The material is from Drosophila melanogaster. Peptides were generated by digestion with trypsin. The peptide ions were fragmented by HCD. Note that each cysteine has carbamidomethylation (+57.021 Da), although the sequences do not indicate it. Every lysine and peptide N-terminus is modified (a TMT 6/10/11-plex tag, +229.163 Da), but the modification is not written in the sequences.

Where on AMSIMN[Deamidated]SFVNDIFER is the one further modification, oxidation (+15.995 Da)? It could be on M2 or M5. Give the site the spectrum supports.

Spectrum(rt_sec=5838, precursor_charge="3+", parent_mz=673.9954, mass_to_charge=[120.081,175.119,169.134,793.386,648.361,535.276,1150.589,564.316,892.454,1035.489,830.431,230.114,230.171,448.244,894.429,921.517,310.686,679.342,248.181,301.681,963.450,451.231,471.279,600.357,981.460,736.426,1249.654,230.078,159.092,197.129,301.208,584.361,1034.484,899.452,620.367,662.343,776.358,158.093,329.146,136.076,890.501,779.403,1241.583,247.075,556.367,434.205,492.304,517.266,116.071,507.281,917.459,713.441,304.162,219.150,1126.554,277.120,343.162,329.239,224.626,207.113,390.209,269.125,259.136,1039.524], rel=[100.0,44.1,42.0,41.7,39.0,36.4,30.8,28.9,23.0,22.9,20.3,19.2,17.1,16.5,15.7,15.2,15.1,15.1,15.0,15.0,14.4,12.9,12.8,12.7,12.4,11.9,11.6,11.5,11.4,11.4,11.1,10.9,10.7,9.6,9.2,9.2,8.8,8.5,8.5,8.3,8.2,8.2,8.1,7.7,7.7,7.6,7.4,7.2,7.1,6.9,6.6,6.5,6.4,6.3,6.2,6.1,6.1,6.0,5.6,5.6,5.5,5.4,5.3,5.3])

The fragment evidence, b2 at 448.244, b3 at 535.276 and b4 at 648.361, agrees with M2 but not with M5. Assigned site M2: AM[Oxidation]SIMN[Deamidated]SFVNDIFER.

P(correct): 99%
Explained peaks: 120.081 is imm. F, 158.093 is y1-NH3, 175.119 is y1, 230.078 is int. ND, 230.171 is whole tag, 247.075 is int. MN[Deamidated], 277.120 is int. FE, 301.208 is b1, 304.162 is y2, 329.146 is int. VND, 343.162 is int. NDI, 434.205 is y3-NH3, 448.244 is b2, 451.231 is y3, 471.279 is b3-CH4SO, 507.281 is a3, 517.266 is b3-H2O, 535.276 is b3, 564.316 is y4, 584.361 is b4-CH4SO, 620.367 is a4, 648.361 is b4, 679.342 is y5, 776.358 is y6-NH3, 779.403 is b5, 793.386 is y6, 830.431 is b6-CH4SO, 892.454 is y7, 894.429 is b6, 917.459 is b7-CH4SO, 963.450 is b7-H2O, 981.460 is b7, 1039.524 is y8, 1126.554 is y9, 1241.583 is y10